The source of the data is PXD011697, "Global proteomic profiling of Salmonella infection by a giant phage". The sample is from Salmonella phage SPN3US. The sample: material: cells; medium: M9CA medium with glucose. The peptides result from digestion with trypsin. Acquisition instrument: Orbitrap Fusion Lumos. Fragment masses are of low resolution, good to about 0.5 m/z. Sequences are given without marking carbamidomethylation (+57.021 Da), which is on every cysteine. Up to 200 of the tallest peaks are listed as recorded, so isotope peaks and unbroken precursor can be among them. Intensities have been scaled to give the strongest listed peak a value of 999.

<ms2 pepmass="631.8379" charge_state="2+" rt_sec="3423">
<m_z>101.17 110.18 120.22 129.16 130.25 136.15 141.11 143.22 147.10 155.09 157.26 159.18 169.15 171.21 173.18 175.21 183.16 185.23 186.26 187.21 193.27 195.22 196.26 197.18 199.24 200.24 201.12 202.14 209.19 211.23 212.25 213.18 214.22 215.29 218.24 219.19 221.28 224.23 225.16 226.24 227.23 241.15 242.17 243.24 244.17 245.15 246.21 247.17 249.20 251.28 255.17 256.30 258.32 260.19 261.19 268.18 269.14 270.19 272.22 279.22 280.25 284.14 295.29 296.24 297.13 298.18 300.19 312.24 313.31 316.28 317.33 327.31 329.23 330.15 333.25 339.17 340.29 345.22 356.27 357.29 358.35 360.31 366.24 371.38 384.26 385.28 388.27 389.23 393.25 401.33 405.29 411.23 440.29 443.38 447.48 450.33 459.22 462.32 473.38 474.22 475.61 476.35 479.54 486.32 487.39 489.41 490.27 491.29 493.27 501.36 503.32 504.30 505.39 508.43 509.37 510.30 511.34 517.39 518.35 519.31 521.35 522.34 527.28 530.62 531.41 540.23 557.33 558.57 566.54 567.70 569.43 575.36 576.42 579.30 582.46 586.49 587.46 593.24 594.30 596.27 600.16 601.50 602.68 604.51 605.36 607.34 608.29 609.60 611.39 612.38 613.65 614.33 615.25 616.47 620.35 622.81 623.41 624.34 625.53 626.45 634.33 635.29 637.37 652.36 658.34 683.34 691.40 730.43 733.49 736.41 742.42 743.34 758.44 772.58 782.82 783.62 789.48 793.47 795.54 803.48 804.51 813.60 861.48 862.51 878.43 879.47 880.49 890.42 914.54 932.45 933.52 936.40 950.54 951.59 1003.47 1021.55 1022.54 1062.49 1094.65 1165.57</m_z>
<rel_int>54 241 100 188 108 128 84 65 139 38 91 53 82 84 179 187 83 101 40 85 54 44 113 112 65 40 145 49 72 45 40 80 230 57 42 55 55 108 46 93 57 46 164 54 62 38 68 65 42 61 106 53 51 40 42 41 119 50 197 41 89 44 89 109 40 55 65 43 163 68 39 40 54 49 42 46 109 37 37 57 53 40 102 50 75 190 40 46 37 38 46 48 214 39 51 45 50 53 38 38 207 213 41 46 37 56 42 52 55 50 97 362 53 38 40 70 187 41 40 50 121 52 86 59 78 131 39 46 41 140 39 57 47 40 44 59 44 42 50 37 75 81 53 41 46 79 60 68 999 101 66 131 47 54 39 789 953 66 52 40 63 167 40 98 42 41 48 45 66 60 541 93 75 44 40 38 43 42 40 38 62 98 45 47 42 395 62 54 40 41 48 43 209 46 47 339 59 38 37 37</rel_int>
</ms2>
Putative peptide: QLAAHMPEIPR (near certain, 99%)
Modified residues: none
Formula: C55H91N17O15S
Calculated mass: 1261.6601 Da
Explained intensity: 39%
Bonds covered: 8 of 10
Interpreted peaks: 110.18 -> immonium H | 175.21 -> y1 | 214.22 -> a2 | 224.23 -> b2-H2O | 242.17 -> b2 | 255.17 -> y2-NH3 | 272.22 -> y2 | 295.29 -> b3-H2O | 296.24 -> b3-NH3 | 313.31 -> b3 | 356.27 -> a4 | 366.24 -> b4-H2O | 384.26 -> b4 | 385.28 -> y3 | 503.32 -> b5-H2O | 504.30 -> b5-NH3 | 505.39 -> b5-NH3 isotope | 511.34 -> y9++ | 521.35 -> b5 | 522.34 -> b5 isotope | 611.39 -> y5 | 612.38 -> y5 isotope | 622.81 -> prec-H2O++ | 634.33 -> b6-H2O | 635.29 -> b6-NH3 | 652.36 -> b6 | 742.42 -> y6 | 743.34 -> y6 isotope | 878.43 -> b8 | 879.47 -> y7 | 880.49 -> y7 isotope | 933.52 -> y8-NH3 | 950.54 -> y8 | 951.59 -> y8 isotope | 1021.55 -> y9 | 1022.54 -> y9 isotope